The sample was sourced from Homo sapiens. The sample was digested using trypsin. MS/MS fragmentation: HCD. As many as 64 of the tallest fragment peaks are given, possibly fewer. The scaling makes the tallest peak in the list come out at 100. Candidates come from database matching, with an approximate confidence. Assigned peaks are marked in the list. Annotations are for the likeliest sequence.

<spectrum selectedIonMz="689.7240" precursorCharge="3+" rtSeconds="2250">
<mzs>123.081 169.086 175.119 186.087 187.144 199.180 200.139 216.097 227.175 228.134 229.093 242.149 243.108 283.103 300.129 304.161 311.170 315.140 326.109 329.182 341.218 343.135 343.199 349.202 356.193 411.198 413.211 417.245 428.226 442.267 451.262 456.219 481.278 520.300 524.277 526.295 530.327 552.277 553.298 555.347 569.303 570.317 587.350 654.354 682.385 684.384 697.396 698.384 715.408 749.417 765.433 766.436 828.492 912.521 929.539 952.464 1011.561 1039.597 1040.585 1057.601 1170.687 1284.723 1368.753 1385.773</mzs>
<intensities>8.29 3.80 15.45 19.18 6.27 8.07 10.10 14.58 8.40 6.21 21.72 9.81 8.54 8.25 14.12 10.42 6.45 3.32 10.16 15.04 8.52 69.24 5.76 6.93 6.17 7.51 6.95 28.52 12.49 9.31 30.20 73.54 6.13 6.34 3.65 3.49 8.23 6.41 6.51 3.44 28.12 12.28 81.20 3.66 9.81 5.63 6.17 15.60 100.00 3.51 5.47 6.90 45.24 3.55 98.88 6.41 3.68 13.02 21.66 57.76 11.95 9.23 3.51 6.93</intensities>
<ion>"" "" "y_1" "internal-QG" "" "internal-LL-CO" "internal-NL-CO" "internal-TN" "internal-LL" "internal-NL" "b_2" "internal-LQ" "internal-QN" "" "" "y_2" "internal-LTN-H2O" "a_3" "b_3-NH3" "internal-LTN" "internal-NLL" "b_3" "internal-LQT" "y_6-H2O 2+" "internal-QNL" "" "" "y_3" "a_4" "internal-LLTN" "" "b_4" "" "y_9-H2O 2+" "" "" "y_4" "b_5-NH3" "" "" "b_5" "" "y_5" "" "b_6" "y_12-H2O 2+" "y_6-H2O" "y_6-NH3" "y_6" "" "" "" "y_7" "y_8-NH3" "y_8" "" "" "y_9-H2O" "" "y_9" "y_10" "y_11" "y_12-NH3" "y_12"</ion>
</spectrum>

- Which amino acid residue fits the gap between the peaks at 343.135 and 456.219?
  Subtraction gives 113.084, which matches the residue mass of leucine or isoleucine (L/I) (113.084).

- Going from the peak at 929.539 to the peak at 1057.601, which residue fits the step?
  A gap of 128.062 fits glutamine (Q), residue mass 128.059.

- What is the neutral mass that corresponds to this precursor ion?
  2066.150 Da, which is the difference m/z − 1.00728 multiplied by 3.

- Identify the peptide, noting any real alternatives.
  (carb)-GQNLLLTNLQTIQGILER - 99%

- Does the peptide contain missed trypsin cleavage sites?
  Zero.

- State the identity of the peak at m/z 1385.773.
  It is y_12 at m/z 1385.773: the last 12 residues (TNLQTIQGILER), charge 1+.